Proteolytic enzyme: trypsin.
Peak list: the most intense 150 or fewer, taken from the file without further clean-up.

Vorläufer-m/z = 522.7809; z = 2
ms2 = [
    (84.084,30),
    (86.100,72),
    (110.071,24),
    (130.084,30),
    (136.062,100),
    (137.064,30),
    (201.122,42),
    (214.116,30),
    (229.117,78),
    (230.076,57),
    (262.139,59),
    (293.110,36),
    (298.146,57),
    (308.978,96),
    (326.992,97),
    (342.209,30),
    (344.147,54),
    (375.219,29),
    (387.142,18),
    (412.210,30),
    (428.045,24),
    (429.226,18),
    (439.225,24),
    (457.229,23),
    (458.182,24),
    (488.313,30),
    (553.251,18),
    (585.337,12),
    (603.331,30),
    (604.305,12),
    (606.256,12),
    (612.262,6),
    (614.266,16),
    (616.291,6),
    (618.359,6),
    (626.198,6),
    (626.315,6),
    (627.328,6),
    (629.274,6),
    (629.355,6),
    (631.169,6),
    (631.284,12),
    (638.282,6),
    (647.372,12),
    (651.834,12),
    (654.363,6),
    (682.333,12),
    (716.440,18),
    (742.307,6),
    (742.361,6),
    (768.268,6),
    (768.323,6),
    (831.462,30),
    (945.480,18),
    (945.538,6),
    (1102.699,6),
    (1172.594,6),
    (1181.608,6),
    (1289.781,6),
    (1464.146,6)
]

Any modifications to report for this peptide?
Nope.

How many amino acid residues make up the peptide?
9 amino acid residues.

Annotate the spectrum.
y1-NH3: 130.084
b2: 214.116
y2: 262.139
y3: 375.219
y4: 488.313
y5-H2O: 585.337
y5: 603.331
y6: 716.440
y7: 831.462
y8: 945.480

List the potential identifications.
VNDIDLIDK - 0.99